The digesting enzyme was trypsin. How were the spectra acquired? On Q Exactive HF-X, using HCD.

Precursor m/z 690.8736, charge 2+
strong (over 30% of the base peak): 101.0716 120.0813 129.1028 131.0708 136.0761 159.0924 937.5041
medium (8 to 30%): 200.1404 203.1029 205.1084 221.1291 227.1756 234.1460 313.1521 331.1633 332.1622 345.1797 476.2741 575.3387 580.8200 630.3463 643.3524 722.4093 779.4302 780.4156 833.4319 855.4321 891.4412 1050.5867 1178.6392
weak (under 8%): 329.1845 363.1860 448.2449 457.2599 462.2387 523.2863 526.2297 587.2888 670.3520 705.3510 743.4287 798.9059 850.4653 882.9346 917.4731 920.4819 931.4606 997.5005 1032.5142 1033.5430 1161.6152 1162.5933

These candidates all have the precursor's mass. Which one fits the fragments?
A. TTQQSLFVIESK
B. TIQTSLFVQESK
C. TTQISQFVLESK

The answer is C, TTQISQFVLESK.

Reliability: 99%
Annotated peaks:
y1-H2O	129.1028
Imm-Q	101.0716
y8	937.5041
Imm-F	120.0813
y4	476.2741
y2	234.1460
b3-H2O	313.1521
y9	1050.5867
b2	203.1029
y5	575.3387
b3	331.1633
y6	722.4093
y10-H2O²⁺	580.8200
y3-H2O	345.1797
y10	1178.6392
y7-NH3	833.4319
SQFV internal	462.2387
y7	850.4653
y3	363.1860
QIS internal	329.1845
y9-NH3	1033.5430
y10-NH3	1161.6152
y8-NH3	920.4819